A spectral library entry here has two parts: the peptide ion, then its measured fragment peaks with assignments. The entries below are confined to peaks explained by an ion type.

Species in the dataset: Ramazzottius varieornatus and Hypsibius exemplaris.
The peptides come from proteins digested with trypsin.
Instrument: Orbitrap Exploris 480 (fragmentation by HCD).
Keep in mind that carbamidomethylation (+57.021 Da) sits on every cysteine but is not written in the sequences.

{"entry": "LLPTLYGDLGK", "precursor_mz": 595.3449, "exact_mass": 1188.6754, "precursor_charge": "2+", "productMz": [129.102, 130.086, 136.076, 147.113, 171.113, 181.097, 186.123, 187.144, 199.108, 199.181, 204.134, 215.139, 227.175, 277.154, 294.182, 312.191, 317.219, 336.120, 432.244, 449.203, 473.255, 475.257, 482.261, 489.268, 538.807, 647.303, 652.330, 765.414, 848.448, 866.461, 945.497, 963.515], "i": [6, 3, 3, 8, 32, 17, 3, 3, 34, 75, 12, 2, 20, 2, 15, 9, 20, 6, 5, 4, 2, 3, 100, 23, 3, 18, 48, 60, 3, 59, 4, 86], "ion": ["y(1)-H2O", "y(1)-NH3", "Y immonium", "y(1)", "LG internal", "PT-H2O internal", "y(2)-H2O", "TL-CO internal", "PT internal", "a(2)", "y(2)", "TL internal", "b(2)", "LY internal", "LPT-H2O internal", "LPT internal", "y(3)", "YGD internal", "y(4)", "LYGD internal", "y(9)-H2O^2+", "PTLY internal", "y(9)^2+", "y(5)", "y(10)^2+", "PTLYGD internal", "y(6)", "y(7)", "y(8)-H2O", "y(8)", "y(9)-H2O", "y(9)"]}
Probability correct: 0.99

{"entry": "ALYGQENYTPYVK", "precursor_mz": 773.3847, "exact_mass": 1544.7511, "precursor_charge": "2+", "productMz": [157.134, 185.129, 409.240, 506.300, 607.341, 672.819, 752.402, 884.448, 1013.497, 1198.574, 1361.627], "i": [55, 38, 20, 100, 22, 20, 37, 32, 48, 99, 38], "ion": ["a(2)", "b(2)", "y(3)", "y(4)", "y(5)", "y(11)-NH3^2+", "y(6)-H2O", "y(7)", "y(8)", "y(10)", "y(11)"]}
Probability correct: 0.99

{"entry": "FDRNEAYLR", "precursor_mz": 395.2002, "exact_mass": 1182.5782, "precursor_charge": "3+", "productMz": [136.076, 158.092, 175.119, 226.138, 235.107, 271.176, 272.135, 288.203, 331.648, 400.193, 419.204, 434.239, 451.266, 452.736, 461.248, 509.757, 510.247, 515.222, 518.762, 522.304, 533.250, 633.340, 634.297, 645.262, 662.289, 733.331, 765.390], "i": [39, 6, 49, 5, 10, 11, 4, 38, 5, 3, 6, 4, 75, 5, 33, 13, 16, 12, 100, 28, 17, 4, 10, 5, 20, 6, 6], "ion": ["Y immonium", "y(1)-NH3", "y(1)", "y(3)^2+", "a(2)", "y(2)-NH3", "DR internal", "y(2)", "b(5)^2+", "RNE internal", "b(3)", "y(3)-NH3", "y(3)", "y(7)-NH3^2+", "y(7)^2+", "y(8)-H2O^2+", "y(8)-NH3^2+", "DRNE internal", "y(8)^2+", "y(4)", "b(4)", "y(5)-H2O", "a(5)", "b(5)-NH3", "b(5)", "b(6)", "y(6)"]}
Probability correct: 0.99

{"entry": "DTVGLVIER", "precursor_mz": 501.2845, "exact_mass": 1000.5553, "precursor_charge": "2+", "productMz": [173.128, 175.119, 189.087, 199.071, 201.124, 217.082, 270.181, 287.135, 298.141, 304.162, 373.172, 400.218, 417.247, 516.313, 629.399, 686.420, 785.486], "i": [12, 12, 27, 15, 4, 24, 4, 4, 14, 3, 8, 4, 17, 29, 15, 100, 36], "ion": ["TV-CO internal", "y(1)", "a(2)", "b(2)-H2O", "TV internal", "b(2)", "VGL internal", "y(2)-NH3", "b(3)-H2O", "y(2)", "b(4)", "y(3)-NH3", "y(3)", "y(4)", "y(5)", "y(6)", "y(7)"]}
Probability correct: 0.99

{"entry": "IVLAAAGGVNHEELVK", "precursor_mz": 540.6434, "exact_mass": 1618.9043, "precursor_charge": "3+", "productMz": [157.098, 157.134, 185.131, 185.165, 186.132, 213.161, 214.118, 246.181, 256.166, 488.307, 576.805, 612.321, 647.844, 704.385, 754.420, 868.456, 1024.539, 1081.559, 1152.602, 1223.642, 1261.660], "i": [8, 20, 29, 100, 4, 52, 7, 10, 20, 6, 32, 26, 23, 20, 8, 20, 10, 21, 16, 12, 7], "ion": ["GV internal", "LA-CO internal", "LA internal", "a(2)", "LA internal M+1", "b(2)", "VN internal", "y(2)", "LAA internal", "y(4)", "y(11)^2+", "y(12)^2+", "y(13)^2+", "y(14)^2+", "y(6)", "y(7)", "y(9)", "y(10)", "y(11)", "y(12)", "b(13)"]}
Probability correct: 0.99

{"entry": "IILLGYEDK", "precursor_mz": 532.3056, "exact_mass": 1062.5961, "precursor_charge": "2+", "productMz": [129.102, 130.086, 136.076, 147.113, 193.097, 199.181, 221.092, 227.175, 244.130, 262.140, 284.197, 293.113, 334.177, 340.261, 373.172, 391.184, 463.218, 465.165, 554.248, 611.267, 707.334, 724.351, 819.427, 837.435, 950.525], "i": [6, 2, 5, 6, 5, 100, 4, 60, 3, 12, 4, 2, 2, 9, 8, 9, 2, 3, 6, 46, 2, 37, 2, 87, 13], "ion": ["y(1)-H2O", "y(1)-NH3", "Y immonium", "y(1)", "GY-CO internal", "a(2)", "GY internal", "b(2)", "y(2)-H2O", "y(2)", "LLG internal", "YE internal", "LGY internal", "b(3)", "y(3)-H2O", "y(3)", "LGYE internal", "GYED internal", "y(4)", "y(5)", "y(6)-NH3", "y(6)", "y(7)-H2O", "y(7)", "y(8)"]}
Probability correct: 0.99